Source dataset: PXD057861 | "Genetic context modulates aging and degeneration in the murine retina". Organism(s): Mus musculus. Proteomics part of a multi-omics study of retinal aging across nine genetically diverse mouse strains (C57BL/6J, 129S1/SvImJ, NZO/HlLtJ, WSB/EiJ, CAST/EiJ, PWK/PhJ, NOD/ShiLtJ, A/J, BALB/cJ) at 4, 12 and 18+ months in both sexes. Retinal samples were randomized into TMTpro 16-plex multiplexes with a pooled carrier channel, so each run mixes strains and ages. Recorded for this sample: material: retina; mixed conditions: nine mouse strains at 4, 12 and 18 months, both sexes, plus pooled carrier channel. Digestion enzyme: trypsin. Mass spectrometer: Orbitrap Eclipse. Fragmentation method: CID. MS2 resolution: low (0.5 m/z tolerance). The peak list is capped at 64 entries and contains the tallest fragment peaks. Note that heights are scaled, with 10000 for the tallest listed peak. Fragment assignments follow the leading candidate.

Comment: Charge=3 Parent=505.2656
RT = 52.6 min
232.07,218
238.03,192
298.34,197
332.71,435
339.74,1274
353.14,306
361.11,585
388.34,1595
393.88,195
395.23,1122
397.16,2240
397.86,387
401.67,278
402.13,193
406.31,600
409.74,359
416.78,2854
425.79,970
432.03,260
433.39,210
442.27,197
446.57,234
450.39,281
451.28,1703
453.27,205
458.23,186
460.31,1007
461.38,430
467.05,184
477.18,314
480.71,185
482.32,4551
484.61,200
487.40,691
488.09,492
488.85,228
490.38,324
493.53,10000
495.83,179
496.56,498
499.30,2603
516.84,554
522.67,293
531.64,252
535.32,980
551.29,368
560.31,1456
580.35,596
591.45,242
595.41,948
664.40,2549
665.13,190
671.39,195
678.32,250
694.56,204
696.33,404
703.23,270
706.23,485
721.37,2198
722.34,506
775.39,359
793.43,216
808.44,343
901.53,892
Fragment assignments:
395.23,y3
482.32,y4
595.41,y5
696.33,y6
793.43,y7
397.16,y7²⁺
425.79,y8²⁺
490.38,y9²⁺
406.31,b1
535.32,b2
664.40,b3
721.37,b4
409.74,b5²⁺
460.31,b6²⁺
516.84,b7²⁺
560.31,b8²⁺
339.74,y6-H2O²⁺
388.34,y7-H2O²⁺
416.78,y8-H2O²⁺
901.53,b6-H2O
451.28,b6-H2O²⁺
499.30,p-H2O³⁺
722.34,b4 M+1
Hits:
  (+304.21)-TEEGPTLSYGR, very strong, 99%
Elemental formula: C59[13C]7H105N15[15N]2O23
Share of listed intensity explained: 59%
Observed mass: 1512.775 Da